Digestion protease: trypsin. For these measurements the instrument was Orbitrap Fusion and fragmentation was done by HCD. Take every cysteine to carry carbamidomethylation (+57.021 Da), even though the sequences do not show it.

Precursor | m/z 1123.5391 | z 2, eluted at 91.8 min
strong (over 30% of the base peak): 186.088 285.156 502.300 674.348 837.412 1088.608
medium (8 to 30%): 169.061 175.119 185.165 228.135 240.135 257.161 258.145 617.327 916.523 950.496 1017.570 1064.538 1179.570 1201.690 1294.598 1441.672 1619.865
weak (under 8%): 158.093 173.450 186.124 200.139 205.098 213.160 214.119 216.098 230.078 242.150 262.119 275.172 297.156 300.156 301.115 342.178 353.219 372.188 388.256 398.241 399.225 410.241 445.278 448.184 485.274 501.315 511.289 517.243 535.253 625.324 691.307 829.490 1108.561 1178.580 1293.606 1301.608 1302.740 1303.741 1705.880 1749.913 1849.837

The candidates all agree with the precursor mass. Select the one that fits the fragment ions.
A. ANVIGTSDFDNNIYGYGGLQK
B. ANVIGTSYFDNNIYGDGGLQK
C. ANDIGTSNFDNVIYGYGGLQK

Answer: B
Matches among the b and y ions: 7 for A, 14 for B and 6 for C.

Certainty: firm
Matched peaks: 275.172 [y2 +QK]; 388.256 [y3 +L]; 445.278 [y4 +G]; 502.300 [y5 +G]; 617.327 [y6 +D]; 674.348 [y7 +G]; 837.412 [y8 +Y]; 950.496 [y9 +I]; 1064.538 [y10 +N]; 1178.580 [y11 +N]; 1293.606 [y12 +D]; 186.088 [b2 +AN]; 285.156 [b3 +V]; 398.241 [b4 +I]; 258.145 [y2-NH3]; 485.274 [y5-NH3]; 169.061 [b2-NH3]; 158.093 [a2]; 257.161 [a3]; 185.165 [internal VI-CO]; 186.124 [internal NV-CO]; 200.139 [internal NI-CO]; 213.160 [internal VI]; 214.119 [internal NV]; 228.135 [internal NI]; 230.078 [internal DN]; 242.150 [internal LQ]; 342.178 [internal NNI]